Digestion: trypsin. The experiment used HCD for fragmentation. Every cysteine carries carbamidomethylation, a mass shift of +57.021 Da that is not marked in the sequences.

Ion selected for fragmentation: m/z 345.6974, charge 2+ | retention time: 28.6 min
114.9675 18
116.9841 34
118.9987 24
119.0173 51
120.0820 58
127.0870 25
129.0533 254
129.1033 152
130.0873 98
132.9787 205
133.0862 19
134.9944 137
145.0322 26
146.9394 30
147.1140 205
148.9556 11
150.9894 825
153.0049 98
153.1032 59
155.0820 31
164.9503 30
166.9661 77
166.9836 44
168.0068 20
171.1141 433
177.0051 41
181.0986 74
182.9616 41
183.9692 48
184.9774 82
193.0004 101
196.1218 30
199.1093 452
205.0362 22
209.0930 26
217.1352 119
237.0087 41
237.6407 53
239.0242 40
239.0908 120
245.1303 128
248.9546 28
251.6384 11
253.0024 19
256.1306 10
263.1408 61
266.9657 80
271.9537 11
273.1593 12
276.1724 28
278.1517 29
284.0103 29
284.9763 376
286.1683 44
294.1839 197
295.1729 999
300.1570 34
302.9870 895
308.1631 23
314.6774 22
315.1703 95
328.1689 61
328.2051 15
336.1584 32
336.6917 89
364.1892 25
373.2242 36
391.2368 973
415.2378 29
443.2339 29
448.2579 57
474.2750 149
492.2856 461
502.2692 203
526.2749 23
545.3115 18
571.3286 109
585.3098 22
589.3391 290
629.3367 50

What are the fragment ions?
F immonium (120.08); y1-18 (129.10); y1-17 (130.09); y1 (147.11); a2 (171.11); b2-18 (181.10); b2 (199.11); int(PF-28) (217.14); y4-18^2+ (237.64); int(PF) (245.13); y2-18 (276.17); y5-18^2+ (286.17); y2 (294.18); y5^2+ (295.17); b3 (300.16); precursor-18^2+ (336.69); y3-18 (373.22); y3 (391.24); int(PTPF) (443.23); y4-18 (474.28); y4 (492.29); b5-18 (526.27); y5-18 (571.33); y5 (589.34)

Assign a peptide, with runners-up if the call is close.
* TPTPFK [98%]

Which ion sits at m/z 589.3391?
You are looking at y5 at m/z 589.3391, which corresponds to the last 5 residues (PTPFK), charge 1+.

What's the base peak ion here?
That peak, m/z 295.1729, is y5^2+: the last 5 residues (PTPFK), charge 2+.